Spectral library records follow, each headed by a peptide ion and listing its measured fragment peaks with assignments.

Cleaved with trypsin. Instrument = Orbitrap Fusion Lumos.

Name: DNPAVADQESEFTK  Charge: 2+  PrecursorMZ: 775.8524
(136.076, 19) | (141.102, 22) | (147.113, 18) [y1] | (155.082, 13) |
(158.093, 12) | (159.113, 41) | (169.097, 43) | (175.119, 60) |
(187.108, 27) | (201.124, 14) | (203.103, 11) | (212.103, 12) |
(230.078, 50) [b2] | (231.098, 18) | (240.172, 12) | (248.162, 15) [y2] |
(268.166, 20) [int PAV] | (270.146, 15) | (300.175, 18) | (304.164, 16) |
(310.106, 14) [b3-NH3] | (321.158, 18) | (325.190, 11) | (327.132, 39) [b3] |
(353.147, 11) | (360.162, 19) | (370.174, 15) [a4] | (381.143, 24) [b4-NH3] |
(395.231, 27) [y3] | (398.169, 38) [b4] | (410.279, 21) | (438.273, 13) |
(443.201, 31) | (451.231, 12) | (491.263, 16) | (505.281, 52) |
(524.281, 12) [y4] | (606.282, 13) | (611.309, 23) [y5] | (634.286, 28) |
(711.354, 15) | (712.415, 15) | (728.367, 13) | (740.352, 18) [y6] |
(747.367, 40) | (757.437, 25) | (758.422, 62) | (829.422, 13) |
(850.392, 10) [y7-H2O] | (858.405, 14) | (868.412, 23) [y7] | (876.409, 81) |
(975.480, 24) | (983.442, 33) [y8] | (1032.504, 100) | (1054.473, 100) [y9] |
(1086.518, 12) | (1133.546, 100) | (1153.546, 62) [y10] | (1160.588, 15) |
(1224.564, 25) | (1262.598, 30) | (1345.666, 14) | (1363.640, 34)
Posterior probability: 0.99